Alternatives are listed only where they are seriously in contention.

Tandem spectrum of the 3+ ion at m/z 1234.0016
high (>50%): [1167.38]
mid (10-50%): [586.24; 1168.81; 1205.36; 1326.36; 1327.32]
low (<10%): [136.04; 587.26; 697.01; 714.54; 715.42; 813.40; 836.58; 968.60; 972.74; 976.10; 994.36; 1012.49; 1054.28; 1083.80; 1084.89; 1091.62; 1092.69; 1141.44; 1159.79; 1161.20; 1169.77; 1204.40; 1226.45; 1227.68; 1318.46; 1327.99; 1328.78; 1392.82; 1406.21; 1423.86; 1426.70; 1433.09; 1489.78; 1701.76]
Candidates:
- LSPPSGALLQVLDLRDPQFSATPVLASDVIHAQSR as its M+1 isotope (0.60)
Measured neutral mass: 3698.983 Da (M+1 peak)
Peaks accounted for: 1167.38: y33+++ | 1161.20: y33-H2O+++ | 697.01: y13++ | 1392.82: y13 | 1083.80: y10 | 836.58: b9 | 1084.89: y10 M+1 | 1159.79: b12-NH3 | 1701.76: y32++

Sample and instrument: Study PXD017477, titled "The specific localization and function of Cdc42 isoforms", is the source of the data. The sample under study is from Homo sapiens. Sample conditions: strain: HEK; material: cell lysate; extract: GFP-Trap immunoprecipitation, on-bead trypsin/LysC digest; time: 2 days after transfection. Protease: trypsin. Data were collected with HCD fragmentation on Orbitrap Fusion. Fragment m/z values are accurate only to about 0.5.